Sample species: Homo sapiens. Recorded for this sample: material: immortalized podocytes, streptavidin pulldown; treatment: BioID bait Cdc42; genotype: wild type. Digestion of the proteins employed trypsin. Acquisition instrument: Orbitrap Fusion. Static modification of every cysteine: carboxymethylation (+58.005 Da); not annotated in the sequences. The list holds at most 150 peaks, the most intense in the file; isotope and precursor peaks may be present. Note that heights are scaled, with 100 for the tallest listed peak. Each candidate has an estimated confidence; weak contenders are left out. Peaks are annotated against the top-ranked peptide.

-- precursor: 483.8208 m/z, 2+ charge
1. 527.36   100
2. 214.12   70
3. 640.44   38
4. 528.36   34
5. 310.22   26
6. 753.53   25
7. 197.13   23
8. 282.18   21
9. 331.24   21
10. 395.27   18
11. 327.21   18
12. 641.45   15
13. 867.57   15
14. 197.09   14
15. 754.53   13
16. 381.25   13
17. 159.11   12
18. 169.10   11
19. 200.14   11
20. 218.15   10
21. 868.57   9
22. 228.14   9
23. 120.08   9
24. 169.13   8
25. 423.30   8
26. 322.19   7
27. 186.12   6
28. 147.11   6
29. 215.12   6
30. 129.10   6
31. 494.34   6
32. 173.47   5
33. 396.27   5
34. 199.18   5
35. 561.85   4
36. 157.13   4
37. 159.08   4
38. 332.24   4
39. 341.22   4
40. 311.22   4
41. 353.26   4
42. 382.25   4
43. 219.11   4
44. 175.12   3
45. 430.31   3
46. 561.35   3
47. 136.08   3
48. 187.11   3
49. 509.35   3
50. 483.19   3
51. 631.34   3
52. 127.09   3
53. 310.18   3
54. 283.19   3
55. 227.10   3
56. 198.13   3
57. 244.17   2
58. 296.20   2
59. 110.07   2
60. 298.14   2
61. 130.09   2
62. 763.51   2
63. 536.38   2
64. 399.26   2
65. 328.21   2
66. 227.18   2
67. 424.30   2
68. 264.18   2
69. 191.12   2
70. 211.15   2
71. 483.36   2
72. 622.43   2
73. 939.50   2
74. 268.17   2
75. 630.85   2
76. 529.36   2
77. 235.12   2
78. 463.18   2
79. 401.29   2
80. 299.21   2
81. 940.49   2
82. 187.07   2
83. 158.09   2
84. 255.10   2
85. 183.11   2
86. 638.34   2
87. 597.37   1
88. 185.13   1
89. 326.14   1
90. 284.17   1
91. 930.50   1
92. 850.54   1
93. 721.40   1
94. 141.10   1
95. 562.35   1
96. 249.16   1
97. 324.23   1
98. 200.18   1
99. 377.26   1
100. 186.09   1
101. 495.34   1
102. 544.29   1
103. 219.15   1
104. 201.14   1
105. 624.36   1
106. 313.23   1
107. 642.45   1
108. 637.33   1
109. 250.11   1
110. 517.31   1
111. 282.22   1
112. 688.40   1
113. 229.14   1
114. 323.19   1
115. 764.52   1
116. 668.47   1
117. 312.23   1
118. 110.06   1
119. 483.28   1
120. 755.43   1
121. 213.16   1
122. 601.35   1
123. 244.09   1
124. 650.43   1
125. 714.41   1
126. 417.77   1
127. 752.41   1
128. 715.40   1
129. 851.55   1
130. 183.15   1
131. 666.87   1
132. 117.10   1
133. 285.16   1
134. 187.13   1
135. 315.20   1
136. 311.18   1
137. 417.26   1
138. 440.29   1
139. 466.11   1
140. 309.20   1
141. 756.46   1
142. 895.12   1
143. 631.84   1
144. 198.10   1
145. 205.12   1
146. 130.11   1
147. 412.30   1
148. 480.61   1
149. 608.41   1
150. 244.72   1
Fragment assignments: 527.36 is y5 | 214.12 is b2 | 640.44 is y6 | 528.36 is y5 iso1 | 310.22 is internal IPV | 753.53 is y7 | 197.13 is internal PV | 331.24 is y3 | 327.21 is b3 | 641.45 is y6 iso1 | 867.57 is y8 | 197.09 is b2-NH3 | 754.53 is y7 iso1 | 381.25 is internal PVIA | 200.14 is y2-H2O | 218.15 is y2 | 868.57 is y8 iso1 | 228.14 is internal NI | 169.13 is internal PV-CO | 423.30 is internal IIPV | 186.12 is a2 | 147.11 is y1 | 215.12 is b2 iso1 | 129.10 is y1-H2O | 199.18 is internal II-CO | 157.13 is internal IA-CO | 332.24 is y3 iso1 | 341.22 is internal NII | 311.22 is internal IPV iso1 | 382.25 is internal PVIA iso1 | 430.31 is y4 | 310.18 is b3-NH3 | 198.13 is internal PV iso1 | 130.09 is y1-NH3 | 328.21 is b3 iso1 | 227.18 is internal II | 424.30 is internal IIPV iso1 | 264.18 is y5 2+ | 211.15 is internal IP | 529.36 is y5 iso2 | 299.21 is a3 | 185.13 is internal IA | 850.54 is y8-NH3 | 324.23 is internal IIP | 200.18 is internal II-CO iso1 | 219.15 is y2 iso1 | 201.14 is y2-H2O iso1 | 642.45 is y6 iso2 | 229.14 is internal NI iso1 | 213.16 is internal VI | 851.55 is y8-NH3 iso1 | 183.15 is internal IP-CO | 187.13 is a2 iso1 | 311.18 is b3-NH3 iso1 | 440.29 is b4 | 309.20 is b3-H2O | 198.10 is b2-NH3 iso1 | 130.11 is y1-H2O iso1
Rank 1: VNIIPVIAK [0.99]
Chemical formula: C46H83N11O11; Monoisotopic mass: 965.6274 Da; Precursor error: -0.3 ppm; Bond coverage: 8 of 8; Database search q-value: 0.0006; Residues the ladder does not order: none